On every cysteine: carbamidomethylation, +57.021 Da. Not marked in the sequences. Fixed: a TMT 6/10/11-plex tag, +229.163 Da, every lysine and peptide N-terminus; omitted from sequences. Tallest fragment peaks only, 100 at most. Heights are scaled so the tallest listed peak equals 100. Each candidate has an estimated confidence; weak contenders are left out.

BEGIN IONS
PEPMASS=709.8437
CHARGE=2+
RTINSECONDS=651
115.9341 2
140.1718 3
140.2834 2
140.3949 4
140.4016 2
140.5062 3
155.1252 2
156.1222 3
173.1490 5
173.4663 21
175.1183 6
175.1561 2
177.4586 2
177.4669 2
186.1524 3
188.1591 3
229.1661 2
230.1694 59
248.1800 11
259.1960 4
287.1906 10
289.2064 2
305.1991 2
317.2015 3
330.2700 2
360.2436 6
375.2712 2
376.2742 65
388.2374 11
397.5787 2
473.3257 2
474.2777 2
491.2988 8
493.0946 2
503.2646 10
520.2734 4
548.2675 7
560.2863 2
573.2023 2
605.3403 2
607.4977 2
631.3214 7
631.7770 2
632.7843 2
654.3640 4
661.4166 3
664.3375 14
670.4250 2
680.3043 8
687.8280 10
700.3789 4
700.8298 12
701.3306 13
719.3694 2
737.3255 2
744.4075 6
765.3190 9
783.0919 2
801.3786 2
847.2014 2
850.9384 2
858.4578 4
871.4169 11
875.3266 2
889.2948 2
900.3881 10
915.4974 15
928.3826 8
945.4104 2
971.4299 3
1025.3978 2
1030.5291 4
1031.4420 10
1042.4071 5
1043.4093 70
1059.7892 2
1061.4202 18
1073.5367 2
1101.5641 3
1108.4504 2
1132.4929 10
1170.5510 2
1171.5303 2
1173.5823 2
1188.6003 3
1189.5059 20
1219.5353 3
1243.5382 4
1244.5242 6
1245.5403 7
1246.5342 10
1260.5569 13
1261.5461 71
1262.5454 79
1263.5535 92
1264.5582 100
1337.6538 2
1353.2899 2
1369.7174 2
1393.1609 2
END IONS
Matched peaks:
376.2742  y1 +K
491.2988  y2 +D
654.3640  y3 +Y
871.4169  y5 +CG
1031.4420  y6 +C
1132.4929  y7 +T
287.1906  b1 +G
388.2374  b2 +T
548.2675  b3 +C
765.3190  b5 +CG
928.3826  b6 +Y
1043.4093  b7 +D
474.2777  y2-NH3
1025.3978  b7-H2O
259.1960  a1
360.2436  a2
520.2734  a3
737.3255  a5
900.3881  a6
700.8298  parent-H2O 2+
701.3306  parent-NH3 2+
230.1694  cleaved tag
Matches:
- GTCCGYDK [99%]
Formula: C53[13C]8H97N13[15N]2O19S2; Theoretical neutral mass: 1417.6736 Da; Precursor mass error: -0.5 ppm; Explained intensity: 34%; Source protein: Endo-1,5-alpha-L-arabinanase A (CTHT_0020850, G0S3F7); Protein's organism: Chaetomium thermophilum; Stretches of unproven order: C4-G5
Probably mixed in: SADGAINQSVAR [z=2] - y1 175.1183, b3 503.2646, b4 560.2863, b5 631.3214, b6 744.4075, y9 915.4974, y10 1030.5291, b9 1073.5367, y11 1101.5641

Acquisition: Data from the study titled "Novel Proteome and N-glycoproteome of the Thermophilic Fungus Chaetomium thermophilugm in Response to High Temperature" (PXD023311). The sample derives from Thermochaetoides thermophila. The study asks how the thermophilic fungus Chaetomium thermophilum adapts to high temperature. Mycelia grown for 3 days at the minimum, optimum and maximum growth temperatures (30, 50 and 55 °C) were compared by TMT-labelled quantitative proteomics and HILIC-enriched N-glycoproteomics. Sample conditions: strain: CGMCC 3.17990; material: mycelium; medium: CCM medium; time: 3 days growth; temperature: 30, 50 and 55 °C mixed in one TMT set; fraction: 14. Peptides were produced with trypsin as the protease. The instrument was Q Exactive Plus, and the fragmentation method was HCD.